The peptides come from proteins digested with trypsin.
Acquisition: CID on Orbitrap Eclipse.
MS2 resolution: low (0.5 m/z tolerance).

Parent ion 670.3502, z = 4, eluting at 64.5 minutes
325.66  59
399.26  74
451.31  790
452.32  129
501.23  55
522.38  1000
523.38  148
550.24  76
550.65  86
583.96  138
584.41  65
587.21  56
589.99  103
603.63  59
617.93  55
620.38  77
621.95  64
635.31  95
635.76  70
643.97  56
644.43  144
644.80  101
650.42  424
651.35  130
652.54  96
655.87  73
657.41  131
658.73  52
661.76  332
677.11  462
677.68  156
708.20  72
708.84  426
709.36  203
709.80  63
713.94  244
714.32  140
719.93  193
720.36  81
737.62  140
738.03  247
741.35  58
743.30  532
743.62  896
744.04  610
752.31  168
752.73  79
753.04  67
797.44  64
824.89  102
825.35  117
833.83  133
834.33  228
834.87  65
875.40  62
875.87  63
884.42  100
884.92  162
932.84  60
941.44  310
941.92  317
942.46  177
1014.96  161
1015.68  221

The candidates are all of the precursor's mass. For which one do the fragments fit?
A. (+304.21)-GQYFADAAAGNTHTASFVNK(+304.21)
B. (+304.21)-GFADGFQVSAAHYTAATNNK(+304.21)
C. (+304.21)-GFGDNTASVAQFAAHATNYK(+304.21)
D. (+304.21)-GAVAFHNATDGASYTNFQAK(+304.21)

Answer: D
Matched ions (b and y): 2 for A, 3 for B, 3 for C and 18 for D.

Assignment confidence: 99%
Peak assignments: y(4)++ = 399.26, y(1) = 451.31, y(1) isotope = 452.32, b(7)++ = 501.23, y(2) = 522.38, y(2) isotope = 523.38, b(10)++ = 644.80, y(3) = 650.42, y(3) isotope = 651.35, b(12)++ = 708.84, b(13)++ = 752.31, y(4) = 797.44, b(14)-H2O++ = 824.89, b(14)++ = 834.33, b(15)++ = 884.92, b(16)++ = 941.92, b(17)++ = 1014.96